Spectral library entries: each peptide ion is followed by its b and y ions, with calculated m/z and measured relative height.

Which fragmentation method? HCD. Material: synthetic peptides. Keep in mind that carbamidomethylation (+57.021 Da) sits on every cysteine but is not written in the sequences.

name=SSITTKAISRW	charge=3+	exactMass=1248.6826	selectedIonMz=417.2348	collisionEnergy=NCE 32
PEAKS
(175.071 13) <b2>
(205.097 23) <y1>
(380.727 18) <y6 2+>
(431.251 10) <y7 2+>
(448.230 33) <y3>
(481.775 35) <y8 2+>
(538.317 12) <y9 2+>
(561.314 41) <y4>
(581.833 7) <y10 2+>
(632.352 100) <y5>
(760.446 41) <y6>
(861.494 22) <y7>
(962.542 15) <y8>

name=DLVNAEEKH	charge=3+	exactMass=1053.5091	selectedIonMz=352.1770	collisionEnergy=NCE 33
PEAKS
(156.077 100) <y1>
(207.111 2) <y3 2+>
(229.118 10) <b2>
(271.632 1) <y4 2+>
(284.172 11) <y2>
(307.151 8) <y5 2+>
(328.187 1) <b3>
(364.172 15) <y6 2+>
(413.214 11) <y3>
(413.706 7) <y7 2+>
(542.257 12) <y4>
(613.294 19) <y5>
(727.337 13) <y6>

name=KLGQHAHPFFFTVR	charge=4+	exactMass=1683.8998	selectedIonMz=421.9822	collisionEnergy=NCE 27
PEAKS
(175.119 20) <y1>
(188.121 3) <y3 2+>
(261.655 5) <y4 2+>
(274.187 24) <y2>
(339.519 3) <b9 3+>
(375.235 100) <y3>
(386.714 36) <b7 2+>
(435.241 14) <b8 2+>
(457.250 21) <y7 2+>
(481.914 3) <y12 3+>
(508.775 51) <b9 2+>
(519.609 4) <y13 3+>
(522.303 96) <y4>
(564.325 1) <b5>
(582.309 30) <b10 2+>
(629.828 3) <y10 2+>
(635.362 11) <b6>
(655.843 3) <b11 2+>
(669.372 79) <y5>
(722.368 3) <y12 2+>
(772.421 16) <b7>
(816.440 17) <y6>
(913.493 5) <y7>

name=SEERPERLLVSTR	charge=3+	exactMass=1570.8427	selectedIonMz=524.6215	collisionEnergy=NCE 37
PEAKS
(175.119 51) <y1>
(217.082 29) <b2>
(276.167 3) <y2>
(346.124 4) <b3>
(363.199 30) <y3>
(422.772 29) <y7 2+>
(442.715 41) <b7 2+>
(462.267 63) <y4>
(487.293 4) <y8 2+>
(502.226 15) <b4>
(535.819 100) <y9 2+>
(555.799 14) <b9 2+>
(575.351 38) <y5>
(648.849 25) <b11 2+>
(688.435 36) <y6>
(699.373 12) <b12 2+>
(728.321 14) <b6>

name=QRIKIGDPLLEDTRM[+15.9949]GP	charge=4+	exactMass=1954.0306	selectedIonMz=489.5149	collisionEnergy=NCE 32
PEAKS
(116.071 38) <y1>
(173.092 16) <y2>
(285.167 4) <b2>
(320.127 4) <y3>
(346.655 4) <y6 2+>
(398.251 5) <b3>
(406.243 55) <b7 2+>
(454.769 40) <b8 2+>
(476.229 8) <y4>
(511.311 100) <b9 2+>
(526.346 7) <b4>
(567.853 16) <b10 2+>
(577.276 28) <y5>
(594.989 4) <b15 3+>
(632.375 4) <b11 2+>
(639.430 6) <b5>
(689.888 5) <b12 2+>
(692.303 43) <y6>
(696.452 5) <b6>
(811.478 27) <b7>
(821.346 30) <y7>
(934.430 6) <y8>

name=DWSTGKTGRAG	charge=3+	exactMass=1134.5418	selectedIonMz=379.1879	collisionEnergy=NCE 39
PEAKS
(147.076 2) <y2>
(231.127 1) <y5 2+>
(295.174 6) <y6 2+>
(302.114 3) <b2>
(303.178 2) <y3>
(323.685 10) <y7 2+>
(360.199 35) <y4>
(374.209 11) <y8 2+>
(417.725 7) <y9 2+>
(461.247 100) <y5>
(589.342 14) <y6>
(646.363 44) <y7>
(747.411 5) <y8>
(834.443 3) <y9>

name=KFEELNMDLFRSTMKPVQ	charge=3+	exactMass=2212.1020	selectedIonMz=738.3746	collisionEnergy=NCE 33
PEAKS
(147.076 100) <y1>
(246.145 7) <y2>
(276.171 9) <b2>
(343.198 38) <y3>
(405.213 6) <b3>
(471.293 3) <y4>
(603.837 7) <y10 2+>
(647.340 6) <b5>
(712.356 5) <b11 2+>
(761.383 4) <b6>
(783.892 3) <y13 2+>
(806.395 5) <b13 2+>
(840.434 5) <y14 2+>
(871.916 9) <b14 2+>
(904.955 4) <y15 2+>
(935.963 16) <b15 2+>
(969.477 11) <y16 2+>
(1007.450 5) <b8>
(1034.024 4) <b17 2+>
(1043.011 5) <y17 2+>

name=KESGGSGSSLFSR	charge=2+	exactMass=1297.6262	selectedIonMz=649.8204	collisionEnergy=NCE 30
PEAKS
(175.119 9) <y1>
(258.145 17) <b2>
(262.151 7) <y2>
(345.177 8) <b3>
(402.198 3) <b4>
(409.219 8) <y3>
(459.220 3) <b5>
(477.736 1) <y10 2+>
(519.249 1) <b11 2+>
(521.252 1) <y11 2+>
(522.303 4) <y4>
(546.252 4) <b6>
(562.765 1) <b12 2+>
(585.773 1) <y12 2+>
(603.273 2) <b7>
(609.336 7) <y5>
(690.305 2) <b8>
(696.367 5) <y6>
(753.389 17) <y7>
(777.337 2) <b9>
(840.421 11) <y8>
(890.421 4) <b10>
(897.442 13) <y9>
(954.464 25) <y10>
(1037.490 2) <b11>
(1041.496 100) <y11>
(1124.522 1) <b12>
(1170.539 50) <y12>

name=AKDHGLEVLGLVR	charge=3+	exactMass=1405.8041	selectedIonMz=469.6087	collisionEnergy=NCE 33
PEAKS
(175.119 13) <y1>
(194.139 1) <y3 2+>
(200.139 1) <b2>
(222.650 1) <y4 2+>
(226.616 1) <b4 2+>
(255.127 2) <b5 2+>
(274.187 7) <y2>
(279.192 4) <y5 2+>
(311.669 4) <b6 2+>
(315.166 1) <b3>
(376.190 17) <b7 2+>
(387.271 9) <y3>
(425.725 14) <b8 2+>
(444.293 100) <y4>
(452.225 3) <b4>
(482.267 2) <b9 2+>
(509.247 3) <b5>
(510.777 1) <b10 2+>
(546.830 1) <y10 2+>
(557.377 52) <y5>
(604.343 2) <y11 2+>
(622.331 5) <b6>
(656.445 14) <y6>
(668.391 1) <y12 2+>
(751.373 24) <b7>
(785.488 6) <y7>
(850.442 18) <b8>
(898.572 1) <y8>
(955.594 2) <y9>
(963.526 1) <b9>
(1020.547 1) <b10>

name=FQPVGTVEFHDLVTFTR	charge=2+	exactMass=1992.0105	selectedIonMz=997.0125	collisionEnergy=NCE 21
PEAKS
(276.134 9) <b2>
(472.255 2) <b4>
(524.283 3) <y4>
(630.325 2) <b6>
(729.393 2) <b7>
(736.435 2) <y6>
(761.388 3) <y13 2+>
(851.462 2) <y7>
(859.433 100) <b15 2+>
(859.449 100) <y15 2+>
(988.521 8) <y8>
(1135.589 3) <y9>
(1142.563 1) <b10>
(1264.632 6) <y10>
(1363.700 3) <y11>
(1469.742 2) <b13>
(1521.770 6) <y13>
(1717.858 9) <b15>
(1717.891 9) <y15>

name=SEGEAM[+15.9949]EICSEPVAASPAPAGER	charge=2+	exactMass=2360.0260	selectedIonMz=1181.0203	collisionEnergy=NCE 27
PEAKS
(175.119 5) <y1>
(361.183 7) <y3>
(403.146 1) <b4>
(474.183 3) <b5>
(529.273 39) <y5>
(600.310 2) <y6>
(621.218 9) <b6>
(697.363 60) <y7>
(750.261 19) <b7>
(784.395 58) <y8>
(855.432 29) <y9>
(863.345 27) <b8>
(926.469 41) <y10>
(979.951 2) <y19 2+>
(1023.376 12) <b9>
(1025.537 3) <y11>
(1072.983 3) <y21 2+>
(1110.408 6) <b10>
(1122.590 100) <y12>
(1239.450 21) <b11>
(1251.633 13) <y13>
(1336.503 3) <b12>
(1338.665 27) <y14>
(1435.572 8) <b13>
(1498.695 52) <y15>
(1506.609 3) <b14>
(1577.646 7) <b15>
(1611.780 13) <y16>
(1664.678 4) <b16>
(1740.822 10) <y17>
(1832.768 2) <b18>
(1887.858 2) <y18>

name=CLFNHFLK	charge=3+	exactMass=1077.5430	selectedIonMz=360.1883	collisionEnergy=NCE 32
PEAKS
(147.113 100) <y1>
(260.197 36) <y2>
(272.666 16) <y4 2+>
(274.122 22) <b2>
(329.687 23) <y5 2+>
(336.650 4) <b5 2+>
(403.221 24) <y6 2+>
(407.265 45) <y3>
(421.190 13) <b3>
(459.763 3) <y7 2+>
(535.233 3) <b4>
(544.324 29) <y4>
(658.367 34) <y5>
(672.292 6) <b5>
(805.436 13) <y6>

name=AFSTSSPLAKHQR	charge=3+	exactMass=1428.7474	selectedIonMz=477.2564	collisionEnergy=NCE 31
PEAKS
(175.119 5) <y1>
(219.113 19) <b2>
(220.622 2) <y3 2+>
(284.669 1) <y4 2+>
(303.178 4) <y2>
(306.145 3) <b3>
(320.188 1) <y5 2+>
(376.730 1) <y6 2+>
(425.256 30) <y7 2+>
(440.236 15) <y3>
(468.772 14) <y8 2+>
(512.288 22) <y9 2+>
(562.812 22) <y10 2+>
(568.331 10) <y4>
(606.328 100) <y11 2+>
(639.369 12) <y5>
(679.862 4) <y12 2+>
(752.453 4) <y6>
(849.505 25) <y7>
(936.537 4) <y8>
(1023.569 7) <y9>

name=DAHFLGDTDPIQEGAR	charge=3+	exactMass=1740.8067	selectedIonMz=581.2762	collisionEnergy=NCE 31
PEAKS
(175.119 18) <y1>
(187.071 5) <b2>
(303.178 19) <y3>
(324.130 22) <b3>
(385.711 43) <y7 2+>
(432.220 23) <y4>
(471.199 21) <b4>
(560.279 100) <y5>
(584.283 25) <b5>
(641.304 10) <b6>
(673.363 29) <y6>
(756.331 19) <b7>
(770.416 62) <y7>
(857.379 5) <b8>
(972.406 54) <b9>